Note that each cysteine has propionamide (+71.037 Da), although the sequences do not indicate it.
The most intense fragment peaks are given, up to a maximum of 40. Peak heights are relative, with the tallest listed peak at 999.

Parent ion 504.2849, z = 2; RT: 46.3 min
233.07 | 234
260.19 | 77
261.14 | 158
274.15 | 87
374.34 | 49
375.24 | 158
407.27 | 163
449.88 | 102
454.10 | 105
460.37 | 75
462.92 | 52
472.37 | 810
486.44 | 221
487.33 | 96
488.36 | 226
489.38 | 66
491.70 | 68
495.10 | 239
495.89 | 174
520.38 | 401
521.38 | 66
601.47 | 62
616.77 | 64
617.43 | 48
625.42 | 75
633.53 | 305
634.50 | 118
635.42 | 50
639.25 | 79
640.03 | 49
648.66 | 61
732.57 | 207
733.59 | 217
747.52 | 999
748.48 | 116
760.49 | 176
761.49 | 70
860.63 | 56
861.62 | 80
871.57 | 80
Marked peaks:
ion	m/z
y(2)	260.19
y(3)	407.27
y(4)	520.38
y(5)	633.53
y(6)	747.52
y(6)^2	374.34
y(7)	860.63
b(2)	261.14
b(3)	375.24
b(4)	488.36
b(5)	601.47
b(6)	748.48
b(7)	861.62
a(2)	233.07
a(4)	460.37
b(4) isotope	489.38
y(4) isotope	521.38
y(5) isotope	634.50
Call: M[Oxidation]INILM[Oxidation]IK
Probability: 0.99
Close rivals: nothing close
Elemental formula: C44H82N10O12S2
Precursor mass error: -0.3 ppm

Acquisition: The sample: run type: fraction series; organism: Methanosaeta and Candidatus Velamenicoccus archaeovorus (enrichment culture); material: cells; medium: methanogenic medium with limonene as carbon source; extract: 10 000 S pellet (10kS cells); fraction: gel slice 10. The digest was prepared with trypsin. Mass spectrometer: LTQ Orbitrap Velos. Fragmentation method: CID. Fragment m/z values are accurate only to about 0.5.